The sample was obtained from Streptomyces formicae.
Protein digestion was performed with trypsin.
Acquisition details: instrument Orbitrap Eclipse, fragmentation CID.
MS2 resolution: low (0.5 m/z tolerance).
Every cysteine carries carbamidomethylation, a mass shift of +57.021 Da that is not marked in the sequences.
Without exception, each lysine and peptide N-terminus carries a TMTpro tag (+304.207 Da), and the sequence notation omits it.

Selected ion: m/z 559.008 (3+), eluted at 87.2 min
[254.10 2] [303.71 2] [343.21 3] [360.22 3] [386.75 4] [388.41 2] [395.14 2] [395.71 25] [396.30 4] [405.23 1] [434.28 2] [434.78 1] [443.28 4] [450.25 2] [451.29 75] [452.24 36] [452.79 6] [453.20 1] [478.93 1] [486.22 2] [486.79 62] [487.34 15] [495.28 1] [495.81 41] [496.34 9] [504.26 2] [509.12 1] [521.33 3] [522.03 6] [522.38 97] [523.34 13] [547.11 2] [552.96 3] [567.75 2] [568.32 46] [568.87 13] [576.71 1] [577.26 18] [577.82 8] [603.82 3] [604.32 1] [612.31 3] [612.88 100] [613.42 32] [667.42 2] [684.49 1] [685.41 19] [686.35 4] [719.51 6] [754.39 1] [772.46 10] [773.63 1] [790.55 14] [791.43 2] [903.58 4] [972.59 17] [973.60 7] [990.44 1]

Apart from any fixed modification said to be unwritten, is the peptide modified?
No, there is none to report.

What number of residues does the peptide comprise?
The peptide has 10 residues.

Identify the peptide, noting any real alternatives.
{"GFPLALSYAK": 0.99}

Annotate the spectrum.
[(612.88, "b9++"), (522.38, "y2"), (451.29, "y1"), (486.79, "b7-H2O++"), (568.32, "b8-H2O++"), (495.81, "b7++"), (395.71, "b5++"), (685.41, "y3"), (577.26, "b8++"), (972.59, "b7-H2O"), (790.55, "b5"), (523.34, "y2 M+1"), (772.46, "y4"), (973.60, "b7-H2O M+1"), (719.51, "b4"), (686.35, "y3 M+1"), (903.58, "b6"), (603.82, "b9-H2O++"), (343.21, "y3++"), (552.96, "p-H2O+++"), (791.43, "b5 M+1"), (773.63, "y4 M+1")]